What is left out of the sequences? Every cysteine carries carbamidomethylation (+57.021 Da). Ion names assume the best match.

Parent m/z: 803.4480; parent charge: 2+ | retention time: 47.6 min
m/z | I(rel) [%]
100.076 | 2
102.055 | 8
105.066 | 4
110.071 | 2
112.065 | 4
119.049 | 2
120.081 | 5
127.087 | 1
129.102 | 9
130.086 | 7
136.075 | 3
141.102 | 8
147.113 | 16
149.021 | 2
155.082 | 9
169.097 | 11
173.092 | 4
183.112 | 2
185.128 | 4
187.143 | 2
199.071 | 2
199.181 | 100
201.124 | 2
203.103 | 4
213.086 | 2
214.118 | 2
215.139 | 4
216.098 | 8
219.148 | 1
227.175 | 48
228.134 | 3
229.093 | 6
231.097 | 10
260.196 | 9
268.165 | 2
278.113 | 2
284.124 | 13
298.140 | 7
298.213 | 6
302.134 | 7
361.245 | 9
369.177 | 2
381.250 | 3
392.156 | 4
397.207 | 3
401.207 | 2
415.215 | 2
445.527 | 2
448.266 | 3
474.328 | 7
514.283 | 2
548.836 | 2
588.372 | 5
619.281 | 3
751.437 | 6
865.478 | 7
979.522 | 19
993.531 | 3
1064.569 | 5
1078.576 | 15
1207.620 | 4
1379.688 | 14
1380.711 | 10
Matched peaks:
102.06 immonium E
129.10 y1-18
130.09 y1-17
136.08 immonium Y
147.11 y1
155.08 AT-18 internal
173.09 AT internal
185.13 IA internal
187.14 LT-28 internal
199.18 a2
203.10 TE-28 internal
213.09 TE-18 internal
214.12 VN internal
215.14 LT internal
227.18 b2
228.13 NL internal
229.09 NN internal
231.10 TE internal
260.20 y2
278.11 NY internal
284.12 ATE-18 internal
298.21 b3
302.13 ATE internal
361.25 y3
381.25 b4-18
392.16 NNY internal
415.22 IATE internal
474.33 y4
588.37 y5
751.44 y6
865.48 y7
979.52 y8
Leading candidate: IIATEVNNYNLTLK
Estimated probability: 0.99
Other candidates: none in contention
PTMs: none | Elemental formula: C72H120N18O23 | Monoisotopic mass: 1604.8774 Da | Intensity explained: 72% | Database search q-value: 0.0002 | Precursor neutral mass: 1604.881 Da | Residues whose order the peaks leave open: T4-V6

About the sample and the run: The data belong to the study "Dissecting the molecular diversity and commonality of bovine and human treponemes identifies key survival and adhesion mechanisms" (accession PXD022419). Peptides were generated by digestion with trypsin. The experiment used Q Exactive as its mass spectrometer.